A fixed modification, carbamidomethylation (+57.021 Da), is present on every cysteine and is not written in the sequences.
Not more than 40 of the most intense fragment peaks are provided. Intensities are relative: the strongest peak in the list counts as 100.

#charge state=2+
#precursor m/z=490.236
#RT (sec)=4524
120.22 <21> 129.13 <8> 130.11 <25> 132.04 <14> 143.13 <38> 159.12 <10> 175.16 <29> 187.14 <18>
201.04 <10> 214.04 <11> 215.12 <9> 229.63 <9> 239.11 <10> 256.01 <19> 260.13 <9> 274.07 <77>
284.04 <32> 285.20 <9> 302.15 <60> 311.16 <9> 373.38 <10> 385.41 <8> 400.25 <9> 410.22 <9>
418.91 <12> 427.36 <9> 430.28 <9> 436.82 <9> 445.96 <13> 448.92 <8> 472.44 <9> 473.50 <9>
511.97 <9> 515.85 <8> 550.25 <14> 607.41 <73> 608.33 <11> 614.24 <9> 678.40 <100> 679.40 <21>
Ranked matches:
* DWAGFLDR: 98%
Mods: none; Molecular formula: C45H62N12O13; Calculated mass: 978.4559 Da; Share of listed intensity explained: 59%; Bond coverage: 4 of 7; Precursor neutral mass: 978.457 Da
Peak identities: F immonium 120.22; W immonium 159.12; y1 175.16; a2 274.07; b2-H2O 284.04; b2 302.15; y3-H2O 385.41; b4 430.28; y4 550.25; y5 607.41; y5 M+1 608.33; y6 678.40; y6 M+1 679.40

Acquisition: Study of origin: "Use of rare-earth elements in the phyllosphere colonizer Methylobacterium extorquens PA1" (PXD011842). The sample was obtained from Methylorubrum extorquens PA1. Sample details: strain: PA1; material: bacterial cells. Digestion was done with trypsin. Spectra were acquired by HCD fragmentation; the instrument was Orbitrap Fusion. Fragment tolerance: 0.5 m/z.